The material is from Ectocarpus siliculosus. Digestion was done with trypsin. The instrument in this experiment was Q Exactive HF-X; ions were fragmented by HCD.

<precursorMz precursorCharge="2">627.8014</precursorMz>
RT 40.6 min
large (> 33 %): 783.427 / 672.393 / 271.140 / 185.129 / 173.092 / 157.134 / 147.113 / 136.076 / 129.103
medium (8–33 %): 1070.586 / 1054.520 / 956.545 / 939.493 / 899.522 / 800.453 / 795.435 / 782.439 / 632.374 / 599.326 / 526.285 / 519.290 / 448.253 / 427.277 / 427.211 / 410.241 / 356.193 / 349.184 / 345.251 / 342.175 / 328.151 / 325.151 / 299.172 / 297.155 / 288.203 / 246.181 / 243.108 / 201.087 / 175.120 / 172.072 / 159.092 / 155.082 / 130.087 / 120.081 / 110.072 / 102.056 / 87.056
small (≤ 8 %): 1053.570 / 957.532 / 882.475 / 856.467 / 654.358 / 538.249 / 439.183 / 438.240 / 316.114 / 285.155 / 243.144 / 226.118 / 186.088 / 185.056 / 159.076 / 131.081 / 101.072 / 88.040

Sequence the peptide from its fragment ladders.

Neutral mass 1253.588 Da (precursor m/z 627.8014, 2+).

y fragments, read from the C-terminus, starting with one water and one proton (19.018):
y1 175.120: +156.102 = R
y3 349.184: +174.064 = a gap consistent with S + S
y4 448.253: +99.069 = V
y5 519.290: +71.037 = A
y6 632.374: +113.084 = L/I
y7 795.435: +163.061 = Y
y8 882.475: +87.040 = S
y9 939.493: +57.018 = G
y10 1054.520: +115.027 = D
Beyond the last y ion, up to the whole peptide (MH+): 200.08 = a gap that may be A + E (this step gives no order)

b ions read from the N-terminal end; the starting point is a proton (1.007):
b2 201.087: +200.080 = a gap that may be A + E (this step gives no order)
b3 316.114: +115.027 = D

That gives [200.080]DGSYLAV[174.064]R; these steps do not settle the rest. L is written for L/I.

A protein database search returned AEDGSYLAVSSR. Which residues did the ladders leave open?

200.080 = AE (calculated 200.080)
174.064 = SS (calculated 174.064)
Calculated mass 1253.589 Da; observed 1253.588 Da.

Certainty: 0.99
Annotated peaks: y1 at 175.120, y3 at 349.184, y4 at 448.253, y5 at 519.290, y6 at 632.374, y7 at 795.435, y8 at 882.475, y9 at 939.493, y10 at 1054.520, b2 at 201.087, b3 at 316.114, a2 at 173.092, imm(D) at 88.040, imm(E) at 102.056, imm(Y) at 136.076
Likely also present: LANGVQPTEVVK (2+), giving y1 at 147.113, b2 at 185.129, y2 at 246.181, b3 at 299.172, y3 at 345.251, b4 at 356.193, y6 at 672.393, y7 at 800.453, y8 at 899.522, y9 at 956.545, y10 at 1070.586